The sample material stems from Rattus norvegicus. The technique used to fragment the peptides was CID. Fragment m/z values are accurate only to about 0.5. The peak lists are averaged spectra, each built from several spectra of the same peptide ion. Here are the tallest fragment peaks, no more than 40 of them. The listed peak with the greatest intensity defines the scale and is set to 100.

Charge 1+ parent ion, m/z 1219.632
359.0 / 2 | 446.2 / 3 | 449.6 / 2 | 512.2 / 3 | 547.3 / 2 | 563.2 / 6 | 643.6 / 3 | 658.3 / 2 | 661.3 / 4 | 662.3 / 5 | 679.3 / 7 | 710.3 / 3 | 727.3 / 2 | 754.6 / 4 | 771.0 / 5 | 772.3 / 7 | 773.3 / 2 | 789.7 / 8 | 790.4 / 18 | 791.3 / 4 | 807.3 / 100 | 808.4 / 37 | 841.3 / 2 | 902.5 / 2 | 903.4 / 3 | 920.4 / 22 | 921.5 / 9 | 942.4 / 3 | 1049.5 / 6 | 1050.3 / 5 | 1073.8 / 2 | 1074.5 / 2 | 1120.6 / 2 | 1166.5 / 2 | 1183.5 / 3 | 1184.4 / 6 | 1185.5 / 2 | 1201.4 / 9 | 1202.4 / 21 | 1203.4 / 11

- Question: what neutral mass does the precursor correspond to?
  Neutral mass = 1 × (m/z − 1.00728) = 1218.625 Da.

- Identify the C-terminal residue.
  Lysine [K].

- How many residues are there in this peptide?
  It has 11 residues.

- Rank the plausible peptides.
  * VAEIPFNSTNK, 0.99

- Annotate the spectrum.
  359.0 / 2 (?) | 446.2 / 3 (?) | 449.6 / 2 (?) | 512.2 / 3 (?) | 547.3 / 2 (?) | 563.2 / 6 (y5) | 643.6 / 3 (?) | 658.3 / 2 (?) | 661.3 / 4 (?) | 662.3 / 5 (?) | 679.3 / 7 (?) | 710.3 / 3 (y6) | 727.3 / 2 (?) | 754.6 / 4 (?) | 771.0 / 5 (?) | 772.3 / 7 (?) | 773.3 / 2 (?) | 789.7 / 8 (?) | 790.4 / 18 (y7-NH3) | 791.3 / 4 (y7-NH3 13C) | 807.3 / 100 (y7) | 808.4 / 37 (y7 13C) | 841.3 / 2 (?) | 902.5 / 2 (?) | 903.4 / 3 (?) | 920.4 / 22 (y8) | 921.5 / 9 (y8 13C) | 942.4 / 3 (?) | 1049.5 / 6 (y9) | 1050.3 / 5 (y9 13C) | 1073.8 / 2 (?) | 1074.5 / 2 (?) | 1120.6 / 2 (?) | 1166.5 / 2 (?) | 1183.5 / 3 (?) | 1184.4 / 6 (?) | 1185.5 / 2 (?) | 1201.4 / 9 (?) | 1202.4 / 21 (?) | 1203.4 / 11 (?)

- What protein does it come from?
  Potassium-transporting ATPase alpha chain 2 (Atp12a, P54708), residues 489 to 499 (other genes whose proteins hold it: 3).

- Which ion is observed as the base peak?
  m/z 807.3 is identified as y7, representing the last 7 residues (PFNSTNK), charge 1+.

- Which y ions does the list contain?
  y5, y6, y7, y8 and y9.

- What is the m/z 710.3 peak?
  m/z 710.3 = y6; the last 6 residues (FNSTNK), charge 1+.